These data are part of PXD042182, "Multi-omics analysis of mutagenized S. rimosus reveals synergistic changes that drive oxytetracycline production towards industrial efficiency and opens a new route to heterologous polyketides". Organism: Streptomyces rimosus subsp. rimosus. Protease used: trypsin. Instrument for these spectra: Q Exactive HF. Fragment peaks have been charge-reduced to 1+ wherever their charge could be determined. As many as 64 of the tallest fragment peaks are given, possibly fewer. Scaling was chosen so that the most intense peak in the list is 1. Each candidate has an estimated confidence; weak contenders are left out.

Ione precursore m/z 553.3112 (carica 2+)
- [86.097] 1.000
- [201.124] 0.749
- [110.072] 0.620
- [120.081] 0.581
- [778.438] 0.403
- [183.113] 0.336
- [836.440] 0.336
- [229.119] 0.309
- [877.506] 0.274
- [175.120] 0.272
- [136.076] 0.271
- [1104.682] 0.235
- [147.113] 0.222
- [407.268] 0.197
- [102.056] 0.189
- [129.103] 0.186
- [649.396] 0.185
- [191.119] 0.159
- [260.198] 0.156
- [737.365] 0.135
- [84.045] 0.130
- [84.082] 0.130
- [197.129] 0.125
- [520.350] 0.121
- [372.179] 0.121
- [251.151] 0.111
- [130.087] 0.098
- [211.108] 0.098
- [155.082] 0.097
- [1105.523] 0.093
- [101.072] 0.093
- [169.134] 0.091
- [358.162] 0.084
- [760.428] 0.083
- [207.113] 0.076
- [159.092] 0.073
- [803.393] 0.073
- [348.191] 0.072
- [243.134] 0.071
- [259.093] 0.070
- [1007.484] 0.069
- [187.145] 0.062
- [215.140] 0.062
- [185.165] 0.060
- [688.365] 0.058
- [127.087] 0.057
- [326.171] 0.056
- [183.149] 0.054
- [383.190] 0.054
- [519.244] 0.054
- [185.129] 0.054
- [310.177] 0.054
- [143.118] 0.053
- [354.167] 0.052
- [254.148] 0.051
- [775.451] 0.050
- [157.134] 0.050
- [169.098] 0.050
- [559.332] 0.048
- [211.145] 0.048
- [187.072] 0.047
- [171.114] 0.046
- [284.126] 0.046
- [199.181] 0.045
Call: EVVEELFLK (confidence 99%)
Modified residues: none
Elemental formula: C52H84N10O16
Mass error: +1.1 ppm
Cleavages seen: 7 of 8
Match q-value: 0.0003
Organism: Streptomyces rimosus
Precursor neutral mass: 1104.608 Da
Stretches of unproven order: E1-V2
Peak identities: 84.045 -> Imm-E-H2O; 84.082 -> Imm-K-NH3; 86.097 -> Imm-L/I; 102.056 -> a1; 120.081 -> Imm-F; 129.103 -> y1-H2O; 130.087 -> y1-NH3; 147.113 -> y1; 201.124 -> a2; 211.108 -> b2-H2O; 215.140 -> EL-CO internal; 229.119 -> b2; 243.134 -> EL internal; 259.093 -> EE internal; 260.198 -> y2; 310.177 -> b3-H2O; 354.167 -> EEL-H2O internal; 358.162 -> VEE internal; 372.179 -> EEL internal; 407.268 -> y3; 519.244 -> EELF internal; 520.350 -> y4; 649.396 -> y5; 760.428 -> y6-H2O; 778.438 -> y6; 877.506 -> y7